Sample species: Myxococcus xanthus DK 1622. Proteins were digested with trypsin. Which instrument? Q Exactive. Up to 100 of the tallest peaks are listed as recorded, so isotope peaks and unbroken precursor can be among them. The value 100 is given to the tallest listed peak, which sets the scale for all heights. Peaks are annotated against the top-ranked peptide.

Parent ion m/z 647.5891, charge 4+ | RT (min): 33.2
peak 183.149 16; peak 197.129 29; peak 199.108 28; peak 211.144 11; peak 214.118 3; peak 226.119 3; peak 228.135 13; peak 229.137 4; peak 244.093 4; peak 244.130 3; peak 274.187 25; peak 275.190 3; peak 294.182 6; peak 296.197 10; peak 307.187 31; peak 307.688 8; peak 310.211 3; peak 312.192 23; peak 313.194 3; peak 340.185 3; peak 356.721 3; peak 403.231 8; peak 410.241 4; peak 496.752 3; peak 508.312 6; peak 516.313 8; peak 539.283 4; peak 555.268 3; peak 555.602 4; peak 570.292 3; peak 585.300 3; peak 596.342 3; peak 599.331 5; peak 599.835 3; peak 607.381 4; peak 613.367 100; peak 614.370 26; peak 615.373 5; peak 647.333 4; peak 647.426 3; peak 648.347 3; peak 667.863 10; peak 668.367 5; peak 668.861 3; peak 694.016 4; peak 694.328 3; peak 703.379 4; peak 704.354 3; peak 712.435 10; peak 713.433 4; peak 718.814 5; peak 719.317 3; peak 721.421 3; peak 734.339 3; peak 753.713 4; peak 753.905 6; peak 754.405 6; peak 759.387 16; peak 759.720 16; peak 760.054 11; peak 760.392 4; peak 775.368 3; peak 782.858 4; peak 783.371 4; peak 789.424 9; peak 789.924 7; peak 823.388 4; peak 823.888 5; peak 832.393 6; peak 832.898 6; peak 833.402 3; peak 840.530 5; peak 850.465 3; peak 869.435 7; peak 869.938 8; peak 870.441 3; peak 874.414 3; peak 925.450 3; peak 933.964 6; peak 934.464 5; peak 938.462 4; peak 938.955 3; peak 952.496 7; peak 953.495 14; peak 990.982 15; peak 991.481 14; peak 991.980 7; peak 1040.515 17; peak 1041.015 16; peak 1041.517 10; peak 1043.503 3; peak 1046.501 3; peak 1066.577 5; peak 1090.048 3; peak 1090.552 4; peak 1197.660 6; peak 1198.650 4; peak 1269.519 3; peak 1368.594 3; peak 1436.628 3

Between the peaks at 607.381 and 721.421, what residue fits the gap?
gap=114.040; residue=asparagine (N); residue mass=114.043

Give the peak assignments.
ion	m/z
y2	274.187
y3	403.231
y4	516.313
y5	613.367
y5^2	307.187
y6	712.435
y6^2	356.721
y7	840.530
y11	1197.660
y11^2	599.331
y12^2	667.863
y13^2	703.379
y14^2	753.905
y15^2	789.424
y16^2	869.435
y17^2	933.964
y18^2	990.982
y19^2	1040.515
y19^3	694.016
y20^2	1090.048
y21^3	759.387
b2	199.108
b3	312.192
b5	508.312
b6	607.381
b7	721.421
b8	850.465
b17^2	874.414
b18^2	938.462
y5-NH3	596.342
y17-NH3^2	925.450
b3-H2O	294.182
int PL-CO	183.149
int PV	197.129
int PL	211.144
int VN	214.118
int NE	244.093
int DK	244.130
int PVV	296.197
int LPV	310.211
int PLE	340.185
int PVVN	410.241
int PVVNE	539.283
y2 isotope	275.190
y5^2 isotope	307.688
b3 isotope	313.194
y11^2 isotope	599.835
y5 isotope	614.370
y5 2nd isotope	615.373
y12^2 isotope	668.367
y6 isotope	713.433
y14^2 isotope	754.405
y21^3 isotope	759.720
y21^3 2nd isotope	760.054
y21^3 3rd isotope	760.392
y15^2 isotope	789.924
y16^2 isotope	869.938
y16^2 2nd isotope	870.441
y17^2 isotope	934.464
y18^2 isotope	991.481
y18^2 2nd isotope	991.980
y19^2 isotope	1041.015
y19^2 2nd isotope	1041.517
y20^2 isotope	1090.552

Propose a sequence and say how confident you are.
TPLPVVNEC[Carbamidomethyl]ATAHGGQDKVPLEVR
ID confidence: very high